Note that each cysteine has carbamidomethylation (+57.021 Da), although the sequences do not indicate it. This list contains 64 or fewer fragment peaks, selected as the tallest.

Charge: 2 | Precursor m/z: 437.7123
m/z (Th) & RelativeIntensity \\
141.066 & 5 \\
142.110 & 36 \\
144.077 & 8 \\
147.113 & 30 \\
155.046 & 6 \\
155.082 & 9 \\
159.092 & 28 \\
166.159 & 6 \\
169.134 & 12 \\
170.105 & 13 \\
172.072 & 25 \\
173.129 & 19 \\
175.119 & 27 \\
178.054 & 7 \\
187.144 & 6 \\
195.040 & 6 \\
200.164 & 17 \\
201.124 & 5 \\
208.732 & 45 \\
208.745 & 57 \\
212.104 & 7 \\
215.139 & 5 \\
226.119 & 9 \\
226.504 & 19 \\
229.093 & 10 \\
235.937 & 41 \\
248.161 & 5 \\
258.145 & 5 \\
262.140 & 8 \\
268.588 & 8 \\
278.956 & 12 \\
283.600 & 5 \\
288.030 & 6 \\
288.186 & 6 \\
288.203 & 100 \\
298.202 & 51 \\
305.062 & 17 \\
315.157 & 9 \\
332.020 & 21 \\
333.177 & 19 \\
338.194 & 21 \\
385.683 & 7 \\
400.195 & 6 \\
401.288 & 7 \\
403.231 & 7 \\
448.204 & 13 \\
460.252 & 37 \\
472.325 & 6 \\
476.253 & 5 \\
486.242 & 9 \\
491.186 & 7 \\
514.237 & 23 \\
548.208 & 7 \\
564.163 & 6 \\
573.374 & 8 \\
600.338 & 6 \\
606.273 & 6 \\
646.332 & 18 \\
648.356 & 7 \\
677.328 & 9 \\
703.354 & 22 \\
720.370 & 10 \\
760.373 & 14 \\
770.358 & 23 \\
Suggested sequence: NGGWGDIR, confident
Modifications: none
Formula: C37H55N13O12
Bonds covered: 7 of 7
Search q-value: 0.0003
Protein: Alpha-1,6-mannosyl-glycoprotein 2-beta-N-acetylglucosaminyltransferase (Mgat2, Q921V5)
Observed mass: 873.410 Da
Residues the ladder does not order: none
Annotation:
y1+: 175.119
y2+: 288.203
y3+: 403.231
y4+: 460.252
y5+: 646.332
y6+: 703.354
y7+: 760.373
b2+: 172.072
b3+: 229.093
y5-NH3++: 315.157
b2-NH3+: 155.046
a2+: 144.077
imm. W: 159.092

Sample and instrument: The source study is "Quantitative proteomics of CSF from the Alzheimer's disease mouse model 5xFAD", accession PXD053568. The sample material stems from Mus musculus. Conditions of this sample: material: cerebrospinal fluid. The proteins were cleaved with trypsin. Note that the data were acquired on Q Exactive HF with HCD fragmentation.